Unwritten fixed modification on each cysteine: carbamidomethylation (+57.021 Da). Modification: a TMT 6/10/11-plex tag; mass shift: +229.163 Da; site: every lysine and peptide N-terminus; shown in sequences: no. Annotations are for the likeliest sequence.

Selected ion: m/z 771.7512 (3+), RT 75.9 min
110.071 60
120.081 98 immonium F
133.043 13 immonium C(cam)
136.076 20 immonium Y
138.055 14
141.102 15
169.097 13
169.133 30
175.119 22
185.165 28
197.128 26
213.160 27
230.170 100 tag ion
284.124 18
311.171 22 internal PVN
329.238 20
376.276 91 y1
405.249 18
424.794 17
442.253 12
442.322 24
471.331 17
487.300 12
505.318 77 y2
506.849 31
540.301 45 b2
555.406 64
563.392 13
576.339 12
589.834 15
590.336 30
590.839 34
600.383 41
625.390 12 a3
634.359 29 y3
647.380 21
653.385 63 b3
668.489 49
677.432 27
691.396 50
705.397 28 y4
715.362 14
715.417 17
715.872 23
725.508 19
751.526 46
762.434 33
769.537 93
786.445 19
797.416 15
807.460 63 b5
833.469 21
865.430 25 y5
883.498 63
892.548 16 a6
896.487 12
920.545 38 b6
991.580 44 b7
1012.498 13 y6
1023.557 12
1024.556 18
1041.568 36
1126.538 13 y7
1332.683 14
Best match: FYLPGLAPVNFCAEEK 0.99
Molecular formula: C103[13C]8H167N21[15N]2O28S
Calculated mass: 2312.2281 Da
Precursor error: +1.6 ppm
Explained intensity: 40%
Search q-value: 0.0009
Protein: Transmembrane 9 superfamily member 2 (Tm9sf2, P58021)
Protein positions: 36-51
Organism: Mus musculus
Observed mass: 2312.232 Da
Specificity: one end was not made by the enzyme
Residues the ladder does not order: F1-Y2, P4-G5, P8-V9

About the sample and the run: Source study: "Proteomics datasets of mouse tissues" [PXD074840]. Sample from Mus musculus. Experimental condition: strain: C57BL/6N; sex: male and female mixed in TMT set. Proteins were digested with trypsin. Fragment spectra were generated by HCD and measured on Orbitrap Exploris 240.